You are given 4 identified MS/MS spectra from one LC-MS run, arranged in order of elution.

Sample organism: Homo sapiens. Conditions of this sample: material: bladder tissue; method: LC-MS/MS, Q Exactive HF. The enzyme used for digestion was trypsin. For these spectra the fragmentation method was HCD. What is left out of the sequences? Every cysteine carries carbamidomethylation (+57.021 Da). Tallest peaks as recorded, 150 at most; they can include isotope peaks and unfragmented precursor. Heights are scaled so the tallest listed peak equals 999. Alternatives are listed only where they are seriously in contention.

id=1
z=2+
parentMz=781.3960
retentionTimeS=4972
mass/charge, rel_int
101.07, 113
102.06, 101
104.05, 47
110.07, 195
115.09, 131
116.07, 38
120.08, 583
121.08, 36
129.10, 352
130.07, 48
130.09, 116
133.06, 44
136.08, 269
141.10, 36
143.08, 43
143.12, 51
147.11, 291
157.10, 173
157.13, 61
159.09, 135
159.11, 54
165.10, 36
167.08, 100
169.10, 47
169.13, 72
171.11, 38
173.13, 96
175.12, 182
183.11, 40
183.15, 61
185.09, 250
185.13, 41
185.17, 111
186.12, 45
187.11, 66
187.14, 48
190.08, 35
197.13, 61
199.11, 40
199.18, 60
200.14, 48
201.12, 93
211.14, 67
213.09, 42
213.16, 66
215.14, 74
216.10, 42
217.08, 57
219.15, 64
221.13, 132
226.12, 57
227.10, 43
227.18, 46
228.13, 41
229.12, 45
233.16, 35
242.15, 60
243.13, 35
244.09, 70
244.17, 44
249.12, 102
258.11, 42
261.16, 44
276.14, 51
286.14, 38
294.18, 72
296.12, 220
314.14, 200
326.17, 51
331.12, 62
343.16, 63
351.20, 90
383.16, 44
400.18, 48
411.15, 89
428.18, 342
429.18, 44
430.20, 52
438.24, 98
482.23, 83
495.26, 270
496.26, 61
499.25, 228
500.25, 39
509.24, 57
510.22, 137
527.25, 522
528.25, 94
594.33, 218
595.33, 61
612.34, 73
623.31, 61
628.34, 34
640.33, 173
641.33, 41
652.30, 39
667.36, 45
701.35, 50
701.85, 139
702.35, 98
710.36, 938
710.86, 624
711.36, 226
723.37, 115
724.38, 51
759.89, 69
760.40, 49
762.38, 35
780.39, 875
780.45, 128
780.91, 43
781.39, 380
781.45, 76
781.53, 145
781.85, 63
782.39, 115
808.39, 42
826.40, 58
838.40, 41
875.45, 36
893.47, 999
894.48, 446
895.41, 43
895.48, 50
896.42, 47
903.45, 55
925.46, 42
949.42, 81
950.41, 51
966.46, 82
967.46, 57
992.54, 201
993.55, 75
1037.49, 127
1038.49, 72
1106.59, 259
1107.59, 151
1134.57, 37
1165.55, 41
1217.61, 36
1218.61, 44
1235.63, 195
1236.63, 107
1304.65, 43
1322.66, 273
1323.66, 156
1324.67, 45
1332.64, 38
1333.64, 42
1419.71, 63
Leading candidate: [Carbamyl]-VPSENVLGEVGSGFK 0.99
Monoisotopic mass: 1560.7784 Da; Bonds covered: 13 of 14; From protein: Very long-chain specific acyl-CoA dehydrogenase, mitochondrial (ACADVL, P49748); Precursor neutral mass: 1560.777 Da
Marked peaks: 102.06 [E immonium]; 115.09 [a1]; 120.08 [F immonium]; 121.08 [F immonium M+1]; 129.10 [y1-H2O]; 130.09 [y1-NH3]; 143.08 [b1]; 143.12 [internal-LG-CO]; 147.11 [y1]; 157.10 [internal-VG]; 167.08 [internal-PS-H2O]; 171.11 [internal-LG]; 185.09 [internal-PS]; 185.17 [internal-VL-CO]; 201.12 [internal-EV-CO]; 213.16 [internal-VL]; 216.10 [internal-EN-CO]; 217.08 [internal-SE]; 229.12 [internal-EV]; 244.09 [internal-EN]; 286.14 [internal-GEV]; 294.18 [y2]; 296.12 [internal-PSE-H2O]; 314.14 [internal-PSE]; 331.12 [internal-SEN]; 343.16 [internal-ENV]; 351.20 [y3]; 428.18 [internal-PSEN]; 429.18 [internal-PSEN M+1]; 430.20 [internal-SENV]; 438.24 [y4]; 495.26 [y5]; 496.26 [y5 M+1]; 527.25 [internal-PSENV]; 528.25 [internal-PSENV M+1]; 594.33 [y6]; 595.33 [y6 M+1]; 640.33 [internal-PSENVL]; 641.33 [internal-PSENVL M+1]; 652.30 [b6-NH3]; 701.35 [y14-H2O++]; 701.85 [y14-NH3++]; 702.35 [y14-NH3++ M+1]; 710.36 [y14++]; 710.86 [y14++ M+1]; 711.36 [y14++ M+2]; 723.37 [y7]; 724.38 [y7 M+1]; 762.38 [y8-H2O]; 893.47 [y9]; 894.48 [y9 M+1]; 895.48 [y9 M+2]; 992.54 [y10]; 993.55 [y10 M+1]; 1106.59 [y11]; 1107.59 [y11 M+1]; 1218.61 [y12-NH3]; 1235.63 [y12]; 1236.63 [y12 M+1]; 1304.65 [y13-H2O]; 1322.66 [y13]; 1323.66 [y13 M+1]; 1324.67 [y13 M+2]; 1419.71 [y14]

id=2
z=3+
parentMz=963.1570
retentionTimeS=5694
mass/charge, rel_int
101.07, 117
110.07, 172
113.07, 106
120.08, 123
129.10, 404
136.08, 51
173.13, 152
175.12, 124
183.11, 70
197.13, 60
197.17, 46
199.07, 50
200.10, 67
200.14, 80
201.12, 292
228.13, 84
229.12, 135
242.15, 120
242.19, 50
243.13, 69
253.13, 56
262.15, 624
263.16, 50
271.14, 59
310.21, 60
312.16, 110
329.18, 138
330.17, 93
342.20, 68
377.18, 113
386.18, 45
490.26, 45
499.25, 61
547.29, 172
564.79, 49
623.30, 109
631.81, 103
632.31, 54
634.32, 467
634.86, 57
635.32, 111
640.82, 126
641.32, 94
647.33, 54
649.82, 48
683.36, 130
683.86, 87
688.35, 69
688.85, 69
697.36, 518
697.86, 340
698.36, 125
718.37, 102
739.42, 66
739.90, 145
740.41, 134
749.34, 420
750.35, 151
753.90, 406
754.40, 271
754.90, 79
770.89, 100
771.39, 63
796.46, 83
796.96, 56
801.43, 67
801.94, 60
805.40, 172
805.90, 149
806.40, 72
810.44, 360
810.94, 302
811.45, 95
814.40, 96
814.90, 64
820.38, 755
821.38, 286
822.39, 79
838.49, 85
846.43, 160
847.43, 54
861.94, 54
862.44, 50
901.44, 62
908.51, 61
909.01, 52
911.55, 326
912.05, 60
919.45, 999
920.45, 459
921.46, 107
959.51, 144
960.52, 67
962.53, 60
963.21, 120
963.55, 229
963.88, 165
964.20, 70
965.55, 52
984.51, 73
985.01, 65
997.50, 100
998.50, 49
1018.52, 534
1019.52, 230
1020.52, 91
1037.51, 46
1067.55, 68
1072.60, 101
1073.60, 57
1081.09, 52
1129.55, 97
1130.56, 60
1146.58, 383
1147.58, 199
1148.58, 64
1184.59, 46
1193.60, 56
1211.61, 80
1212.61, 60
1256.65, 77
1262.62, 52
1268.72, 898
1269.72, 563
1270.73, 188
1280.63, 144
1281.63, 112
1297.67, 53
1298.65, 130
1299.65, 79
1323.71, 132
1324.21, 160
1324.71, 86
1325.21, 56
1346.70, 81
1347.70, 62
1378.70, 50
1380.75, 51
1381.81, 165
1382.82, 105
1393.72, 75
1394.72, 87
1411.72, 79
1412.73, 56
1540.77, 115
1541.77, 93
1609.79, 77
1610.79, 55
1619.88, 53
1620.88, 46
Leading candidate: EVLFLHVNDGSSLESLQVVADSGLDSR picked at isotope +1 0.90
Monoisotopic mass: 2885.4407 Da; Bonds covered: 21 of 26; From protein: Asparaginyl-tRNA synthetase (NARS2, Q96I59); Precursor neutral mass: 2886.449 Da (M+1 peak)
Marked peaks: 101.07 [Q immonium]; 110.07 [H immonium]; 120.08 [F immonium]; 175.12 [y1]; 200.14 [internal-QV-CO]; 201.12 [a2]; 228.13 [internal-QV]; 229.12 [b2]; 242.15 [internal-LQ]; 243.13 [internal-LE]; 262.15 [y2]; 263.16 [y2 M+1]; 312.16 [internal-SLE-H2O]; 329.18 [internal-SLQ]; 330.17 [internal-SLE]; 342.20 [b3]; 377.18 [y3]; 490.26 [y4]; 547.29 [y5]; 564.79 [y11-H2O++]; 634.32 [y6]; 635.32 [y6 M+1]; 640.82 [b12-H2O++]; 641.32 [b12-H2O++ M+1]; 649.82 [b12++]; 697.36 [b13-H2O++]; 697.86 [b13-H2O++ M+1]; 698.36 [b13-H2O++ M+2]; 739.42 [b6]; 749.34 [y7]; 750.35 [y7 M+1]; 770.89 [b14++]; 771.39 [b14++ M+1]; 805.40 [b15-H2O++]; 805.90 [b15-H2O++ M+1]; 806.40 [b15-H2O++ M+2]; 814.40 [b15++]; 814.90 [b15++ M+1]; 820.38 [y8]; 821.38 [y8 M+1]; 822.39 [y8 M+2]; 838.49 [b7]; 861.94 [b16-H2O++]; 862.44 [b16-H2O++ M+1]; 901.44 [y9-H2O]; 919.45 [y9]; 920.45 [y9 M+1]; 921.46 [y9 M+2]; 984.51 [b18++]; 985.01 [b18++ M+1]; 1018.52 [y10]; 1019.52 [y10 M+1]; 1020.52 [y10 M+2]; 1067.55 [b9]; 1129.55 [y11-NH3]; 1130.56 [y11-NH3 M+1]; 1146.58 [y11]; 1147.58 [y11 M+1]; 1148.58 [y11 M+2]; 1193.60 [b11-H2O]; 1211.61 [b11]; 1212.61 [b11 M+1]; 1280.63 [b12-H2O]; 1281.63 [b12-H2O M+1]; 1298.65 [b12]; 1299.65 [b12 M+1]; 1346.70 [y13]; 1347.70 [y13 M+1]; 1393.72 [b13-H2O]; 1394.72 [b13-H2O M+1]; 1411.72 [b13]; 1412.73 [b13 M+1]; 1540.77 [b14]; 1541.77 [b14 M+1]; 1609.79 [b15-H2O]; 1610.79 [b15-H2O M+1]

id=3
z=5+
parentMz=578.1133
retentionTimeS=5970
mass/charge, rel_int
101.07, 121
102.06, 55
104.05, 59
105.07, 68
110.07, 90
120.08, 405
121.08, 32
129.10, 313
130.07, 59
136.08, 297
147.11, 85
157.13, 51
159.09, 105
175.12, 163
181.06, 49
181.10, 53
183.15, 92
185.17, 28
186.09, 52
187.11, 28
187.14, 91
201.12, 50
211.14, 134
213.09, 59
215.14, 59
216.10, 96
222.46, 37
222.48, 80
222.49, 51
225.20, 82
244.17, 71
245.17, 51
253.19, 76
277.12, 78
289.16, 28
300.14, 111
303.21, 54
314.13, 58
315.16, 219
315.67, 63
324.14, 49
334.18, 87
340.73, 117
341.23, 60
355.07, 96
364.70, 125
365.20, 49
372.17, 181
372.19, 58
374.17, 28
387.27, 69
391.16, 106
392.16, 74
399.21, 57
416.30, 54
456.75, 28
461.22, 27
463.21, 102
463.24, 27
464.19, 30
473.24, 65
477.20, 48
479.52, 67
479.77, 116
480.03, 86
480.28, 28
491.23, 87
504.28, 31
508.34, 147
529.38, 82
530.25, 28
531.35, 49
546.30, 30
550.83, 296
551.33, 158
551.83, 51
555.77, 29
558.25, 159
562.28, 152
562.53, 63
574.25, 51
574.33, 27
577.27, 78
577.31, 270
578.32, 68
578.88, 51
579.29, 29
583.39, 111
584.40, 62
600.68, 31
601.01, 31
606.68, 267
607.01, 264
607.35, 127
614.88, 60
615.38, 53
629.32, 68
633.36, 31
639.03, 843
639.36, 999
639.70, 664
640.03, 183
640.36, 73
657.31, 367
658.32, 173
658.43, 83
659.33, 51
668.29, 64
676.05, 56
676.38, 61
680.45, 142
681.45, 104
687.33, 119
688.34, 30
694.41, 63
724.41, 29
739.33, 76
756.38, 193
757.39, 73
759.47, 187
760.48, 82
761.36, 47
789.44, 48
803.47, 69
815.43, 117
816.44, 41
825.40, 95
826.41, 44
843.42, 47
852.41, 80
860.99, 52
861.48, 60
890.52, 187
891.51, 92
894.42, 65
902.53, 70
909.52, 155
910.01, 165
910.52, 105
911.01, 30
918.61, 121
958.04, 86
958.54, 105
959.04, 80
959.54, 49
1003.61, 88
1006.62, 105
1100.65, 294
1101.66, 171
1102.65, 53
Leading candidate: YAHWVVSQPPDTYLKPLMTELLKR picked at isotope +1 0.90
Monoisotopic mass: 2884.5310 Da; Bonds covered: 19 of 23; From protein: Transportin-1 (TNPO1, Q92973); Precursor neutral mass: 2885.530 Da (M+1 peak)
Marked peaks: 101.07 [Q immonium]; 102.06 [E immonium]; 104.05 [M immonium]; 110.07 [H immonium]; 136.08 [Y immonium]; 159.09 [W immonium]; 175.12 [y1]; 183.15 [internal-PL-CO]; 187.11 [internal-VS]; 211.14 [internal-PL]; 213.09 [internal-PD]; 216.10 [internal-SQ]; 303.21 [y2]; 314.13 [internal-PDT]; 315.16 [internal-VSQ]; 324.14 [internal-HW]; 372.17 [b3]; 416.30 [y3]; 477.20 [internal-PDTY]; 529.38 [y4]; 530.25 [a4]; 550.83 [y9++]; 551.33 [y9++ M+1]; 551.83 [y9++ M+2]; 558.25 [b4]; 574.25 [internal-PPDTY]; 574.33 [y14+++]; 606.68 [y15+++]; 607.01 [y15+++ M+1]; 607.35 [y15+++ M+2]; 614.88 [y10++]; 615.38 [y10++ M+1]; 629.32 [a5]; 639.03 [y16+++]; 639.36 [y16+++ M+1]; 639.70 [y16+++ M+2]; 640.03 [y16+++ M+3]; 657.31 [b5]; 658.32 [b5 M+1]; 658.43 [y5]; 687.33 [internal-PPDTYL]; 688.34 [internal-PPDTYL M+1]; 756.38 [b6]; 757.39 [b6 M+1]; 759.47 [y6]; 760.48 [y6 M+1]; 803.47 [y13++]; 825.40 [b7-H2O]; 826.41 [b7-H2O M+1]; 843.42 [b7]; 860.99 [y14++]; 861.48 [y14++ M+1]; 890.52 [y7]; 891.51 [y7 M+1]; 909.52 [y15++]; 910.01 [y15++ M+1]; 910.52 [y15++ M+2]; 911.01 [y15++ M+3]; 958.04 [y16++]; 958.54 [y16++ M+1]; 959.04 [y16++ M+2]; 959.54 [y16++ M+3]; 1003.61 [y8]; 1100.65 [y9]; 1101.66 [y9 M+1]; 1102.65 [y9 M+2]

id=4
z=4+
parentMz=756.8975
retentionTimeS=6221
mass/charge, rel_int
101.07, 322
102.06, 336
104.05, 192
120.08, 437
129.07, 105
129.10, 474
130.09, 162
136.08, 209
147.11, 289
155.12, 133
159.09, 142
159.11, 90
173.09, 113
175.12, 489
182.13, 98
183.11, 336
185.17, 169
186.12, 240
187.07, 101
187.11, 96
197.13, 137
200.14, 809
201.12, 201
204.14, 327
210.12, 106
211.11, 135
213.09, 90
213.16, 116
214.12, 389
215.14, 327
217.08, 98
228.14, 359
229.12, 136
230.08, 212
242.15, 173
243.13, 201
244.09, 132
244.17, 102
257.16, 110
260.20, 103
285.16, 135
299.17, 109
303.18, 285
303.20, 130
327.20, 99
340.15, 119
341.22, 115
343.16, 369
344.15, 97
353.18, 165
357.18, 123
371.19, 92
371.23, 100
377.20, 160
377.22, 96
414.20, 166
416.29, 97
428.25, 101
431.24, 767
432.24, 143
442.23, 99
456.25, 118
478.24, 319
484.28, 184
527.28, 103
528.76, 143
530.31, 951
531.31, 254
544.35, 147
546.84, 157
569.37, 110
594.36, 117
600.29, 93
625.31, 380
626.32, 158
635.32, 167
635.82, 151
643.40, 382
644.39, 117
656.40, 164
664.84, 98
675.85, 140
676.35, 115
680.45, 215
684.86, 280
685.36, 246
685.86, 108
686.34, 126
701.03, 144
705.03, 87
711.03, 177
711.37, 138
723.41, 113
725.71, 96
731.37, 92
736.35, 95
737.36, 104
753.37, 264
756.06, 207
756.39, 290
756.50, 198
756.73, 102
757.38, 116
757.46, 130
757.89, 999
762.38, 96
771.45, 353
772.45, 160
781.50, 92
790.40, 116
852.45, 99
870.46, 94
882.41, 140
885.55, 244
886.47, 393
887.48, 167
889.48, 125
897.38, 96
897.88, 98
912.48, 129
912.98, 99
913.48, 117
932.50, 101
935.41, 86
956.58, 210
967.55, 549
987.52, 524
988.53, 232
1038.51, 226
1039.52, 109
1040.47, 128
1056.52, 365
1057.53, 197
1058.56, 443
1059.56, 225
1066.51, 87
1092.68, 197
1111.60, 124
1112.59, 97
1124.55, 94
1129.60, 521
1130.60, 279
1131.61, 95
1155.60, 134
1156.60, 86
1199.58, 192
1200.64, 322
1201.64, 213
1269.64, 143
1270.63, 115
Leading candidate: ELQKLEEGEVNVLDNLAAATDQLVQQR picked at isotope +1 0.90
Monoisotopic mass: 3022.5571 Da; Bonds covered: 18 of 26; From protein: E3 ubiquitin-protein ligase TRIM22 (TRIM22, Q8IYM9); Precursor neutral mass: 3023.561 Da (M+1 peak)
Marked peaks: 101.07 [Q immonium]; 102.06 [a1]; 175.12 [y1]; 214.12 [internal-AAA]; 215.14 [a2]; 243.13 [b2]; 299.17 [internal-NLA]; 303.18 [y2]; 327.20 [internal-NVL]; 341.22 [internal-QLV]; 343.16 [internal-EVN]; 353.18 [b3-H2O]; 357.18 [internal-DQL]; 371.19 [b3]; 371.23 [internal-KLE]; 414.20 [internal-DNLA]; 431.24 [y3]; 432.24 [y3 M+1]; 442.23 [internal-EVNV]; 456.25 [internal-LDNL]; 528.76 [b9++]; 530.31 [y4]; 531.31 [y4 M+1]; 594.36 [b5-H2O]; 635.32 [b11++]; 635.82 [b11++ M+1]; 643.40 [y5]; 675.85 [b12-H2O++]; 676.35 [b12-H2O++ M+1]; 684.86 [b12++]; 685.36 [b12++ M+1]; 685.86 [b12++ M+2]; 723.41 [b6-H2O]; 771.45 [y6]; 772.45 [y6 M+1]; 790.40 [b14-NH3++]; 852.45 [b7-H2O]; 870.46 [b7]; 886.47 [y7]; 887.48 [y7 M+1]; 912.48 [b16++]; 912.98 [b16++ M+1]; 913.48 [b16++ M+2]; 987.52 [y8]; 988.53 [y8 M+1]; 1038.51 [b9-H2O]; 1039.52 [b9-H2O M+1]; 1056.52 [b9]; 1057.53 [b9 M+1]; 1058.56 [y9]; 1059.56 [y9 M+1]; 1111.60 [y10-H2O]; 1129.60 [y10]; 1130.60 [y10 M+1]; 1131.61 [y10 M+2]; 1155.60 [b10]; 1156.60 [b10 M+1]; 1200.64 [y11]; 1201.64 [y11 M+1]; 1269.64 [b11]